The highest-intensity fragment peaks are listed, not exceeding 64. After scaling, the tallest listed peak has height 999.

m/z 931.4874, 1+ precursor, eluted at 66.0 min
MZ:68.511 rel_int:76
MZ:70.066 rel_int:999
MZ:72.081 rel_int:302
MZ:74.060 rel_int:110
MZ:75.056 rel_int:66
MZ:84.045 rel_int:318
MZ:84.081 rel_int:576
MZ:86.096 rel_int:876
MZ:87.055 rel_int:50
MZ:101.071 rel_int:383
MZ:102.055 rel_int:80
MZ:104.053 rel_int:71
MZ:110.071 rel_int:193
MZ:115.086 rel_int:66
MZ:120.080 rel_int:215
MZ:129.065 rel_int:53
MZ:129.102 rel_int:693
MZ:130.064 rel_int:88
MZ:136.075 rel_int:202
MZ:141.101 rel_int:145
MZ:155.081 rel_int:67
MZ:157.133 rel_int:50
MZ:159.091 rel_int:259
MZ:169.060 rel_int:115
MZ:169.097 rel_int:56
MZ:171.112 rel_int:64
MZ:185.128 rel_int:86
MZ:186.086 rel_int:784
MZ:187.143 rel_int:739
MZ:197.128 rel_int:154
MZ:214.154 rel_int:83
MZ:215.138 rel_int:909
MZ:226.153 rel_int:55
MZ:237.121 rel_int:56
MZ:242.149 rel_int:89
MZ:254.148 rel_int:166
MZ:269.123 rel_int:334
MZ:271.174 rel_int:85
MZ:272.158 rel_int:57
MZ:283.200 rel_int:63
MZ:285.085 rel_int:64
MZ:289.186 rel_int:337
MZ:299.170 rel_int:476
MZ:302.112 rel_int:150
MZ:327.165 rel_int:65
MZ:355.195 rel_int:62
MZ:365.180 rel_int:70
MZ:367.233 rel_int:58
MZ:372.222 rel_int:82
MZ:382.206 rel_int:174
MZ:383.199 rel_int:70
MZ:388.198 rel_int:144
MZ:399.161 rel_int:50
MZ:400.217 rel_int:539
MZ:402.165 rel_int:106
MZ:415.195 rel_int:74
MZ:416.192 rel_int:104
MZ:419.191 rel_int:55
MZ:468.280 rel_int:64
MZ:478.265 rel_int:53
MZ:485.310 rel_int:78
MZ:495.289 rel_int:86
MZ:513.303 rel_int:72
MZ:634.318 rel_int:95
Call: TLGQIWDV - 95%
Chemical formula: C43H66N10O13
Intensity explained: 43%
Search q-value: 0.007
Source protein: Cytoplasmic dynein 1 heavy chain 1 (DYNC1H1, Q14204)
Protein positions: 1430-1437
Ion assignments: 72.081 (imm. V), 74.060 (a1), 84.045 (imm. Q-17), 86.096 (imm. L/I), 101.071 (imm. Q), 159.091 (imm. W), 187.143 (a2), 215.138 (b2), 272.158 (b3), 299.170 (int(LGQ)), 372.222 (a4), 382.206 (b4-18), 400.217 (b4), 415.195 (int(IWD)), 419.191 (y3), 485.310 (a5), 495.289 (b5-18), 513.303 (b5)

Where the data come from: Source organism: Homo sapiens. The workflow contained no protease digestion step. MS used: Q Exactive.